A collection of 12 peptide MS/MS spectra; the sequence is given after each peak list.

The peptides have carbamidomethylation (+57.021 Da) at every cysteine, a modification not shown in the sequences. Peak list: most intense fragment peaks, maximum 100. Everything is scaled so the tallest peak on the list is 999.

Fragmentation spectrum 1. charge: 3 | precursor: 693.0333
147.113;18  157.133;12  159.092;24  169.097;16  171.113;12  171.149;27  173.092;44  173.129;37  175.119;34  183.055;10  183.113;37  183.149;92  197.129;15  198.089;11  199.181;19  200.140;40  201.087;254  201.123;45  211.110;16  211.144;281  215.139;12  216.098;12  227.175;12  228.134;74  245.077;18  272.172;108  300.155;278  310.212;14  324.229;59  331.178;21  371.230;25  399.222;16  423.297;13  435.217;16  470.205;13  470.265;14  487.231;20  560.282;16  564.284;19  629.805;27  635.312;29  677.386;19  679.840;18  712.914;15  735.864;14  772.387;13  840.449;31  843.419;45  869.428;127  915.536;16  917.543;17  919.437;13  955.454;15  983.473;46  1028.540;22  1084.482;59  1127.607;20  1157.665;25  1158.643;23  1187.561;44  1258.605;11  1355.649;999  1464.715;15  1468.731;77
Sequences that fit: {"AEVVPLIPAGFNPHAYEPR": "secure, 99%"}
Theoretical neutral mass: 2076.0793 Da
Observed mass: 2076.078 Da
Peaks accounted for: 169.097 -> int. PA | 173.092 -> a2+ | 175.119 -> y1+ | 183.149 -> int. PL-CO | 197.129 -> int. VP | 199.181 -> int. LI-CO | 201.087 -> b2+ | 211.144 -> int. PL | 227.175 -> int. LI | 272.172 -> y2+ | 300.155 -> b3+ | 310.212 -> int. VPL | 324.229 -> int. PLI | 371.230 -> a4+ | 399.222 -> b4+ | 423.297 -> int. VPLI | 435.217 -> y7++ | 487.231 -> int. PAGFN | 564.284 -> y4+ | 629.805 -> y11++ | 635.312 -> y5+ | 772.387 -> y6+ | 869.428 -> y7+ | 983.473 -> y8+ | 1187.561 -> y10+ | 1258.605 -> y11+ | 1355.649 -> y12+ | 1468.731 -> y13+

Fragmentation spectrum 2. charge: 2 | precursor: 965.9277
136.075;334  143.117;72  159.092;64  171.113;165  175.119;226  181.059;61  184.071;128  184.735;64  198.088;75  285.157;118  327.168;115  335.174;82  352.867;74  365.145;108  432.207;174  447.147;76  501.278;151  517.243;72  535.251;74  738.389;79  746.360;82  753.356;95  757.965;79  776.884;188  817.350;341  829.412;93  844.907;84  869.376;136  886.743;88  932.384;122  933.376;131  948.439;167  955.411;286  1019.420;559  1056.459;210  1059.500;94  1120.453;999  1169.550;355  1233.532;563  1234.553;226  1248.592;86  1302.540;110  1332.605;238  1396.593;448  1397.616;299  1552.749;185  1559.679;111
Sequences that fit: {"GINSYYLTSDGSTM[Oxidation]SYR": "secure, 99%"}
Theoretical neutral mass: 1929.8415 Da
Observed mass: 1929.841 Da
Peaks accounted for: 136.075 -> Imm-Y | 143.117 -> a2+ | 171.113 -> b2+ | 175.119 -> y1+ | 285.157 -> b3+ | 365.145 -> int. NSY | 517.243 -> b5-H2O+ | 535.251 -> b5+ | 753.356 -> y7-CH4SO+ | 817.350 -> y7+ | 932.384 -> y8+ | 955.411 -> y9-CH4SO+ | 1019.420 -> y9+ | 1056.459 -> y10-CH4SO+ | 1120.453 -> y10+ | 1169.550 -> y11-CH4SO+ | 1233.532 -> y11+ | 1332.605 -> y12-CH4SO+ | 1396.593 -> y12+ | 1559.679 -> y13+

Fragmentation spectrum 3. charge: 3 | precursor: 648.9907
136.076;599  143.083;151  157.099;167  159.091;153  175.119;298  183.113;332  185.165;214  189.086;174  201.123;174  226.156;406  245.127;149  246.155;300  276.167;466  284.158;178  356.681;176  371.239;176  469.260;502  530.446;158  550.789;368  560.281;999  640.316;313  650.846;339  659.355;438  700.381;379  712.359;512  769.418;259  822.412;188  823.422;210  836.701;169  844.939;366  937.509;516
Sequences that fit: {"AGECQVSLYPKPEDVPR": "probable, 90%"}
Theoretical neutral mass: 1943.9411 Da
Observed mass: 1943.950 Da
Peaks accounted for: 136.076 -> Imm-Y | 175.119 -> y1+ | 183.113 -> int. SL-H2O | 201.123 -> int. SL | 226.156 -> int. PK | 356.681 -> y6++ | 371.239 -> y3+ | 469.260 -> y8++ | 550.789 -> y9++ | 650.846 -> y11++ | 700.381 -> y12++ | 712.359 -> y6+ | 823.422 -> y7-NH3+ | 937.509 -> y8+

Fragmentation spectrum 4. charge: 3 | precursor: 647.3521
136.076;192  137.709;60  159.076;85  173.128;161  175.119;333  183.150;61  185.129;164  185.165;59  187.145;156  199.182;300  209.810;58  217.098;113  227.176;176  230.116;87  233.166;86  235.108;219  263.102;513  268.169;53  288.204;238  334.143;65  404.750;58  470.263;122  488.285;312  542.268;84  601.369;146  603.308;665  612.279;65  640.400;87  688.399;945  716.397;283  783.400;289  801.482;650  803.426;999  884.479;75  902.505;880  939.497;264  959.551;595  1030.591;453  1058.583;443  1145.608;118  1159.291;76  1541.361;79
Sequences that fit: {"LIGADGQQVGVVSIDEAIR": "secure, 99%"}
Theoretical neutral mass: 1939.0375 Da
Observed mass: 1939.034 Da
Peaks accounted for: 175.119 -> y1+ | 185.129 -> int. AI | 199.182 -> a2+ | 227.176 -> b2+ | 288.204 -> y2+ | 470.263 -> b5+ | 488.285 -> y4+ | 603.308 -> y5+ | 716.397 -> y6+ | 783.400 -> b8+ | 803.426 -> y7+ | 884.479 -> y8-H2O+ | 902.505 -> y8+ | 939.497 -> b10+ | 1058.583 -> y10+

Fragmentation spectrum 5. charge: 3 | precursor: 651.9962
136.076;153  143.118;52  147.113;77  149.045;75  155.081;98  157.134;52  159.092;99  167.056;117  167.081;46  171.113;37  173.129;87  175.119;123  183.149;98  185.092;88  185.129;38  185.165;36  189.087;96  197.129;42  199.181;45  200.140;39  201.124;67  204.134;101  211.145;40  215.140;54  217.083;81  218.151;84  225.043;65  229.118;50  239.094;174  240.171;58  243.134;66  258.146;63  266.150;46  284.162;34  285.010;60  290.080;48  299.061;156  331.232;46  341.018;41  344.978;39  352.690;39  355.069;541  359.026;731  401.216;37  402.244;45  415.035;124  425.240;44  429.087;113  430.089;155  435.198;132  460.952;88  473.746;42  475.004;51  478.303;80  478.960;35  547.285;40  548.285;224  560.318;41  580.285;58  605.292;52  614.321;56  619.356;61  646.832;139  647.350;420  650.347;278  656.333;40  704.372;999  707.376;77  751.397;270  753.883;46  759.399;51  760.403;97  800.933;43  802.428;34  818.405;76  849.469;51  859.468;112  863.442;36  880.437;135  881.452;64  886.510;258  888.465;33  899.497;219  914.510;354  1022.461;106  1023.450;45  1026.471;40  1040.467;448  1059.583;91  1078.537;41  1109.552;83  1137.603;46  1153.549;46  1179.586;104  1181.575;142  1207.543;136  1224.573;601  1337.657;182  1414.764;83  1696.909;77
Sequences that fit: {"RYDLVGPICETGDFLAK": "secure, 99%"}
Theoretical neutral mass: 1952.9666 Da
Observed mass: 1952.967 Da
Peaks accounted for: 136.076 -> Imm-Y | 147.113 -> y1+ | 200.140 -> y2-H2O+ | 201.124 -> y2-NH3+ | 218.151 -> y2+ | 331.232 -> y3+ | 352.690 -> b6++ | 401.216 -> b7++ | 435.198 -> b3+ | 478.303 -> y4+ | 548.285 -> b4+ | 619.356 -> a5+ | 647.350 -> b5+ | 650.347 -> y6+ | 704.372 -> b6+ | 751.397 -> y7+ | 760.403 -> y14++ | 880.437 -> y8+ | 886.510 -> a8+ | 914.510 -> b8+ | 1022.461 -> y9-H2O+ | 1023.450 -> y9-NH3+ | 1040.467 -> y9+ | 1153.549 -> y10+

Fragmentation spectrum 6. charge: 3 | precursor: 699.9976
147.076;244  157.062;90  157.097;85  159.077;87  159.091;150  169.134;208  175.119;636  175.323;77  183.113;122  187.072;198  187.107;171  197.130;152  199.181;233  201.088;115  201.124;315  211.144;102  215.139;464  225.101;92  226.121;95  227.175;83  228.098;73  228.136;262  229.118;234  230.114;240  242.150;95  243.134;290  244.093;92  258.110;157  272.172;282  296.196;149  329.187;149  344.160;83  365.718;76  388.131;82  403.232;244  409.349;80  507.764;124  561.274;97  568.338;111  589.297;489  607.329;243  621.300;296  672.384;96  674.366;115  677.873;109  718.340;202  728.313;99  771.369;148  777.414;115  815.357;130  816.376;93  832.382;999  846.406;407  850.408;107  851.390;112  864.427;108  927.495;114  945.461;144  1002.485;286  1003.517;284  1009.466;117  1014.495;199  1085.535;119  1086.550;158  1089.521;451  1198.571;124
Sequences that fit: {"ELVGEGNFYSGINEGELDR": "secure, 99%"}
Theoretical neutral mass: 2096.9651 Da
Observed mass: 2096.971 Da
Peaks accounted for: 175.119 -> y1+ | 215.139 -> a2+ | 243.134 -> b2+ | 244.093 -> int. GEG | 403.232 -> y3+ | 589.297 -> y5+ | 718.340 -> y6+ | 815.357 -> y7-NH3+ | 832.382 -> y7+ | 846.406 -> b8+ | 945.461 -> y8+ | 1002.485 -> y9+ | 1009.466 -> b9+ | 1089.521 -> y10+

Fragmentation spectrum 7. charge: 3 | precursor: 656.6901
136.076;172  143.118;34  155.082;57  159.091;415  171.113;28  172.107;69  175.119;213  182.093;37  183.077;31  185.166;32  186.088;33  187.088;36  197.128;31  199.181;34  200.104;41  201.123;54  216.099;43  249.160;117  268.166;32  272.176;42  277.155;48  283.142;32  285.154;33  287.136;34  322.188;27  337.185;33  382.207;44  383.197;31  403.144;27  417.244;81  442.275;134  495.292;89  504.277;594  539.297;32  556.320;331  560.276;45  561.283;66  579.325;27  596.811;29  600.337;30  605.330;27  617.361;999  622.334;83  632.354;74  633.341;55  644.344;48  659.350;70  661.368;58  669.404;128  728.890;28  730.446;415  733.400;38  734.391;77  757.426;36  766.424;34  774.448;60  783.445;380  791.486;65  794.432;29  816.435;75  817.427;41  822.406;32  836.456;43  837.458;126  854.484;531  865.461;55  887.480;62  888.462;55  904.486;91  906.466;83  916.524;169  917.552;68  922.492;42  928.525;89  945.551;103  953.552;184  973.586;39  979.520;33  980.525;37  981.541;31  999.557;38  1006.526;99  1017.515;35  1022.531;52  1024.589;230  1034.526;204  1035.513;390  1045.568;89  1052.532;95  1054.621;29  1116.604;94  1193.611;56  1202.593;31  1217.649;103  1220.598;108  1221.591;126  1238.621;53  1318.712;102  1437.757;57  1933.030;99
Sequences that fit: {"QATVLHTTAEWILSLER": "secure, 99%"}
Theoretical neutral mass: 1967.0476 Da
Observed mass: 1967.048 Da
Peaks accounted for: 159.091 -> Imm-W | 172.107 -> a2+ | 175.119 -> y1+ | 182.093 -> b2-H2O+ | 183.077 -> b2-NH3+ | 200.104 -> b2+ | 201.123 -> int. TV | 283.142 -> b3-H2O+ | 287.136 -> y2-NH3+ | 382.207 -> b4-H2O+ | 417.244 -> y3+ | 495.292 -> b5-H2O+ | 504.277 -> y4+ | 600.337 -> y5-NH3+ | 617.361 -> y5+ | 632.354 -> b6-H2O+ | 633.341 -> b6-NH3+ | 730.446 -> y6+ | 733.400 -> b7-H2O+ | 888.462 -> b16-H2O++ | 906.466 -> b9-NH3+ | 916.524 -> y7+ | 1034.526 -> b10-H2O+ | 1035.513 -> b10-NH3+ | 1045.568 -> y8+ | 1052.532 -> b10+ | 1116.604 -> y9+ | 1217.649 -> y10+ | 1220.598 -> b11-H2O+ | 1221.591 -> b11-NH3+ | 1238.621 -> b11+ | 1437.757 -> y12-H2O+

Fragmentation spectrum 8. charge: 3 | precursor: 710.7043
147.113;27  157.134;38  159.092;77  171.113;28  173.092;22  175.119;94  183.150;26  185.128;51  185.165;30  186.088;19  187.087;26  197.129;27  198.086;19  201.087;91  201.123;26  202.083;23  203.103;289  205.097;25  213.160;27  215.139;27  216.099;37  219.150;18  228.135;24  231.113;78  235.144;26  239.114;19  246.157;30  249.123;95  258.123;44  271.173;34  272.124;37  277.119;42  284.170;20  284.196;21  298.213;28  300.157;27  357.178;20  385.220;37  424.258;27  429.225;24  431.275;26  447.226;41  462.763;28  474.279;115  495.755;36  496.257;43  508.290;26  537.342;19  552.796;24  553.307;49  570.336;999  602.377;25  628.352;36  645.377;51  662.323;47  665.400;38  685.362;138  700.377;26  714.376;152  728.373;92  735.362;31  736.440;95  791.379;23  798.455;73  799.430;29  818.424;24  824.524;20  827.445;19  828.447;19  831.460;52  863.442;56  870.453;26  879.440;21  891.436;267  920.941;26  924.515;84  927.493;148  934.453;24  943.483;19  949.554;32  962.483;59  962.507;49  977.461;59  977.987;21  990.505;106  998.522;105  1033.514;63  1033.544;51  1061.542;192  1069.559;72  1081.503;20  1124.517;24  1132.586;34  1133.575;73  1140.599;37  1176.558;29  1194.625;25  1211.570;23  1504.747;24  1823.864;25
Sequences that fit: {"GTHLVGYYVAAAELDPGQLR": "secure, 99%"}
Theoretical neutral mass: 2129.0906 Da
Observed mass: 2129.091 Da
Peaks accounted for: 171.113 -> int. VA | 173.092 -> int. AE-CO | 175.119 -> y1+ | 185.165 -> int. LV-CO | 186.088 -> int. GQ | 201.087 -> int. AE | 213.160 -> int. LV | 239.114 -> int. TH | 271.173 -> y2-NH3+ | 272.124 -> int. AAE | 495.755 -> b9++ | 496.257 -> b9++ 13C | 508.290 -> b5+ | 553.307 -> y5-NH3+ | 570.336 -> y5+ | 685.362 -> y6+ | 700.377 -> a7+ | 714.376 -> b14-H2O++ | 728.373 -> b7+ | 863.442 -> a8+ | 891.436 -> b8+ | 927.493 -> y8+ | 962.507 -> a9+ | 990.505 -> b9+ | 998.522 -> y9+ | 1033.544 -> a10+ | 1061.542 -> b10+ | 1069.559 -> y10+ | 1132.586 -> b11+ | 1140.599 -> y11+

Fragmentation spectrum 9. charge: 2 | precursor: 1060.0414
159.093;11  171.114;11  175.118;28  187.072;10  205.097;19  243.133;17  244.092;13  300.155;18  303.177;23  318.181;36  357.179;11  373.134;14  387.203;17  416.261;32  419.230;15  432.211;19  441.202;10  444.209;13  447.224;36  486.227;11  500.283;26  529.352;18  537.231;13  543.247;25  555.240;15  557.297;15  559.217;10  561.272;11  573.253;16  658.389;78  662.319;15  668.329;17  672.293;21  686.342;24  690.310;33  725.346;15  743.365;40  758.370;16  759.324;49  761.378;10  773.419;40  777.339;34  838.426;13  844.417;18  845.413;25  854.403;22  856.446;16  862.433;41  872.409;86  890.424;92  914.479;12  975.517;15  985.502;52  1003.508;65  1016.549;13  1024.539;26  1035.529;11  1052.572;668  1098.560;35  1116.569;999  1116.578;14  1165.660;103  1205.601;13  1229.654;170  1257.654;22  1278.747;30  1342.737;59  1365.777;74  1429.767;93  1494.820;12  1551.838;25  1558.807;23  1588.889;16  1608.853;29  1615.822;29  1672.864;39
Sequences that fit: {"FGLEGGESLIPM[Oxidation]VDEIIQR": "secure, 99%"}
Theoretical neutral mass: 2118.0667 Da
Observed mass: 2118.068 Da
Peaks accounted for: 171.114 -> int. GL | 175.118 -> y1+ | 187.072 -> int. EG | 205.097 -> b2+ | 243.133 -> int. LE | 244.092 -> int. EGG | 300.155 -> int. GLE | 303.177 -> y2+ | 318.181 -> b3+ | 357.179 -> int. GLEG | 373.134 -> int. EGGE | 416.261 -> y3+ | 419.230 -> a4+ | 447.224 -> b4+ | 561.272 -> b6+ | 658.389 -> y5+ | 672.293 -> b7-H2O+ | 690.310 -> b7+ | 759.324 -> b8-H2O+ | 773.419 -> y6+ | 777.339 -> b8+ | 862.433 -> a9+ | 872.409 -> b9-H2O+ | 890.424 -> b9+ | 975.517 -> a10+ | 985.502 -> b10-H2O+ | 1003.508 -> b10+ | 1052.572 -> y9-CH4SO+ | 1098.560 -> y9-H2O+ | 1116.569 -> y9+ | 1165.660 -> y10-CH4SO+ | 1229.654 -> y10+ | 1278.747 -> y11-CH4SO+ | 1342.737 -> y11+ | 1365.777 -> y12-CH4SO+ | 1429.767 -> y12+ | 1494.820 -> y13-CH4SO+ | 1551.838 -> y14-CH4SO+ | 1558.807 -> y13+ | 1608.853 -> y15-CH4SO+ | 1615.822 -> y14+ | 1672.864 -> y15+

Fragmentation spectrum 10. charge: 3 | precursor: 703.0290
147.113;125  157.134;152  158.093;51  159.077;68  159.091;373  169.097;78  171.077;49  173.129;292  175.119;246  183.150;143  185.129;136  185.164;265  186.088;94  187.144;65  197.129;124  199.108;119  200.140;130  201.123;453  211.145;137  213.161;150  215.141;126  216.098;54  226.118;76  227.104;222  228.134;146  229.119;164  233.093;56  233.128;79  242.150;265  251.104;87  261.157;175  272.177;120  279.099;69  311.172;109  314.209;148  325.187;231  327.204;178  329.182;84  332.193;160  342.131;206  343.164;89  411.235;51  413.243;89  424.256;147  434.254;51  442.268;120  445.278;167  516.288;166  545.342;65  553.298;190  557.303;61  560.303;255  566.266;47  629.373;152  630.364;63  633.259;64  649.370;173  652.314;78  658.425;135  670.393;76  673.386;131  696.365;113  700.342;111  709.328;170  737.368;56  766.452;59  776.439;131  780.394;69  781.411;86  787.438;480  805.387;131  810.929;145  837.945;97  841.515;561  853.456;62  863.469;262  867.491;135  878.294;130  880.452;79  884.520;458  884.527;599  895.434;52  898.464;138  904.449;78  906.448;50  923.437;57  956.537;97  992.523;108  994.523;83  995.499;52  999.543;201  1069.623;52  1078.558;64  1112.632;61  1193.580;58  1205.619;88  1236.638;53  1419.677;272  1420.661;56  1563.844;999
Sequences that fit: {"VLNLTFPEDYQNLDLANK": "secure, 99%"}
Theoretical neutral mass: 2106.0633 Da
Observed mass: 2106.065 Da
Peaks accounted for: 147.113 -> y1+ | 185.164 -> a2+ | 213.161 -> b2+ | 261.157 -> y2+ | 327.204 -> b3+ | 332.193 -> y3+ | 445.278 -> y4+ | 560.303 -> y5+ | 670.393 -> b6-H2O+ | 673.386 -> y6+ | 787.438 -> y7+ | 898.464 -> y8-NH3+ | 995.499 -> y17-H2O++ | 1078.558 -> y9+ | 1193.580 -> y10+ | 1419.677 -> y12+

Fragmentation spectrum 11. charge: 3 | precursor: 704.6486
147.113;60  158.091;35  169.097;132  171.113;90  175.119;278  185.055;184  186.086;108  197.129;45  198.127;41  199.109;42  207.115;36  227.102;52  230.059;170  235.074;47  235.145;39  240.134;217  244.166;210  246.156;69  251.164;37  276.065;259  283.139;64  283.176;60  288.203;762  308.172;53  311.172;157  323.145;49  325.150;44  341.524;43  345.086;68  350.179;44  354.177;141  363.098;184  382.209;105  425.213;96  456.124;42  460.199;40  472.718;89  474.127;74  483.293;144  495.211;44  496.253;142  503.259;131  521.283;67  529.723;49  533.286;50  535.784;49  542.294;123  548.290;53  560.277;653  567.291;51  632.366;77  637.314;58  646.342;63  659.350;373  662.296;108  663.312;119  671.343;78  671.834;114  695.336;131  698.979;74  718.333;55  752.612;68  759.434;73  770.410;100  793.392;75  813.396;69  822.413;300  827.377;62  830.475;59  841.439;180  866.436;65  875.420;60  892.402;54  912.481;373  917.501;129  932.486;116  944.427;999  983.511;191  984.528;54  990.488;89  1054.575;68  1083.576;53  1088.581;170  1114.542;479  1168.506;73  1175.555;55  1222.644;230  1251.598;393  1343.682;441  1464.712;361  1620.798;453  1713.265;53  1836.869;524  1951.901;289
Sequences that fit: {"CDSEGVGGVHGLPEEGEDIR": "secure, 99%"}
Theoretical neutral mass: 2110.9226 Da
Observed mass: 2110.924 Da
Peaks accounted for: 158.091 -> y1-NH3+ | 171.113 -> int. GL | 175.119 -> y1+ | 199.109 -> int. PE-CO | 227.102 -> int. PE | 276.065 -> b2+ | 288.203 -> y2+ | 308.172 -> int. HGL | 345.086 -> b3-H2O+ | 363.098 -> b3+ | 472.718 -> y8++ | 474.127 -> b4-H2O+ | 695.336 -> y13-H2O++ | 698.979 -> p-NH3+++ | 718.333 -> y6+ | 875.420 -> y17++ | 944.427 -> y8+ | 1114.542 -> y10+ | 1168.506 -> b12+ | 1251.598 -> y11+ | 1464.712 -> y14+ | 1620.798 -> y16+ | 1836.869 -> y18+ | 1951.901 -> y19+

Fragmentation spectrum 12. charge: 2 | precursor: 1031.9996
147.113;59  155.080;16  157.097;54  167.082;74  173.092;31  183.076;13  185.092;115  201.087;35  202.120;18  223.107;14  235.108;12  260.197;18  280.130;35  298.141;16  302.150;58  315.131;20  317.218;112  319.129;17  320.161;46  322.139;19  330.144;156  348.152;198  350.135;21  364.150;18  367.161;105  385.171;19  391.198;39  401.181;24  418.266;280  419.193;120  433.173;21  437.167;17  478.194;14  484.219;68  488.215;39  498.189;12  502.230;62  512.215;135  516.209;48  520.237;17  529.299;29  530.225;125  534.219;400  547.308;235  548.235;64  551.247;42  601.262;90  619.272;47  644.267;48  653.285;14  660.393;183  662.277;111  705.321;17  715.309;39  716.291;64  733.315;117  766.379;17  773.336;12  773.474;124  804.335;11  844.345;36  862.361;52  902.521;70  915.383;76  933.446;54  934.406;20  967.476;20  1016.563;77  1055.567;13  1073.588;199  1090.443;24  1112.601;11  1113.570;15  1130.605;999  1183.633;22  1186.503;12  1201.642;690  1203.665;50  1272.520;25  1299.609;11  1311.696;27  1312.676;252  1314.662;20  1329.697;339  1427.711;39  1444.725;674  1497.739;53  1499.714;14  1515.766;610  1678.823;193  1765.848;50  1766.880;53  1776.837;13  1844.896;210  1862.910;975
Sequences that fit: {"EAPSYADQAGGNELLETGIK": "secure, 99%"}
Theoretical neutral mass: 2061.9855 Da
Observed mass: 2061.985 Da
Peaks accounted for: 147.113 -> y1+ | 157.097 -> int. PS-CO | 167.082 -> int. PS-H2O | 173.092 -> a2+ | 183.076 -> b2-H2O+ | 185.092 -> int. PS | 201.087 -> b2+ | 235.108 -> int. YA | 260.197 -> y2+ | 280.130 -> b3-H2O+ | 298.141 -> b3+ | 315.131 -> int. ADQ | 317.218 -> y3+ | 322.139 -> int. SYA | 350.135 -> int. YAD | 367.161 -> b4-H2O+ | 385.171 -> b4+ | 418.266 -> y4+ | 419.193 -> int. APSY | 437.167 -> int. SYAD | 478.194 -> int. YADQ | 520.237 -> a5+ | 529.299 -> y5-H2O+ | 530.225 -> b5-H2O+ | 534.219 -> int. PSYAD | 547.308 -> y5+ | 548.235 -> b5+ | 601.262 -> b6-H2O+ | 619.272 -> b6+ | 660.393 -> y6+ | 662.277 -> int. PSYADQ | 716.291 -> b7-H2O+ | 773.474 -> y7+ | 844.345 -> b8-H2O+ | 862.361 -> b8+ | 902.521 -> y8+ | 915.383 -> b9-H2O+ | 967.476 -> y19++ | 1016.563 -> y9+ | 1055.567 -> y10-H2O+ | 1073.588 -> y10+ | 1112.601 -> y11-H2O+ | 1113.570 -> y11-NH3+ | 1130.605 -> y11+ | 1183.633 -> y12-H2O+ | 1201.642 -> y12+ | 1272.520 -> b13-H2O+ | 1311.696 -> y13-H2O+ | 1312.676 -> y13-NH3+ | 1329.697 -> y13+ | 1427.711 -> y14-NH3+ | 1444.725 -> y14+ | 1515.766 -> y15+ | 1678.823 -> y16+ | 1765.848 -> y17+ | 1844.896 -> y18-H2O+ | 1862.910 -> y18+

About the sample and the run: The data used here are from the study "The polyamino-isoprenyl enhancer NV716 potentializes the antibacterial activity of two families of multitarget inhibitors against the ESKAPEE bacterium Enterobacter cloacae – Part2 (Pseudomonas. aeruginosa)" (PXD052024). The biological source of the sample is Pseudomonas aeruginosa BWHPSA046. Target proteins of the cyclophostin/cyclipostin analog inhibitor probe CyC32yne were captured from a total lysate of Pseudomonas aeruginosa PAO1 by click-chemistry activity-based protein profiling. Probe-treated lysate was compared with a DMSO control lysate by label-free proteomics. Proteins were proteolysed with trypsin. The data come from Q Exactive Plus. Fragment peaks have been charge-reduced to 1+ wherever their charge could be determined.